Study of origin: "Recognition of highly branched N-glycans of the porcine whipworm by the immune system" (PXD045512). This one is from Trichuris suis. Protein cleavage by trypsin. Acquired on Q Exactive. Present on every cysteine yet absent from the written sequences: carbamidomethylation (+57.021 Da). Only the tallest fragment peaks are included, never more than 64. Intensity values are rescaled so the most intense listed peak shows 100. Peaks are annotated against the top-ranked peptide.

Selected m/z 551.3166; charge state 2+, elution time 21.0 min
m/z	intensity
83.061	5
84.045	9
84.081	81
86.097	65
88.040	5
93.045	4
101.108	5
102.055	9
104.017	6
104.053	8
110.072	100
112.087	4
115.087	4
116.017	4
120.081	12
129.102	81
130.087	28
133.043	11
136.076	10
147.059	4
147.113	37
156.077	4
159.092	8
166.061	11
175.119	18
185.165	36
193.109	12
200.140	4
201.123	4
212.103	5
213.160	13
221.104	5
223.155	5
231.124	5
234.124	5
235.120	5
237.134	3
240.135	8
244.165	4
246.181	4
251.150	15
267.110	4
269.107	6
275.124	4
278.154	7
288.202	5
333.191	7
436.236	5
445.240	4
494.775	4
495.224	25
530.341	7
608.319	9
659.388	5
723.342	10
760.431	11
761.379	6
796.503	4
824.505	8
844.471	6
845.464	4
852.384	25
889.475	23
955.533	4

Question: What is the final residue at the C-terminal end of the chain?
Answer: Lysine, symbol K.

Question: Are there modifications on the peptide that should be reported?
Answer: None to report.

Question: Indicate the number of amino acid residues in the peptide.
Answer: Length: 9 residues.

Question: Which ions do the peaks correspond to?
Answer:
imm(E-H2O) 84.045
imm(K-NH3) 84.081
imm(L/I) 86.097
imm(K) 101.108
imm(E) 102.055
imm(R-NH3) 112.087
y1-H2O 129.102
y1-NH3 130.087
y1 147.113
a2 185.165
b2 213.160
y7-H2O^2 436.236
y7^2 445.240
y8^2 494.775
y4 530.341
y5 659.388
y6 760.431
y7 889.475

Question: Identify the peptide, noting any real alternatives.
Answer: LVETELNRK
Estimated confidence: confident, 99%
Probably mixed in: LHEDNAFTR [z=2] - y1 175.119, b2 251.150, b4 495.224, y5 608.319, y6 723.342, y7 852.384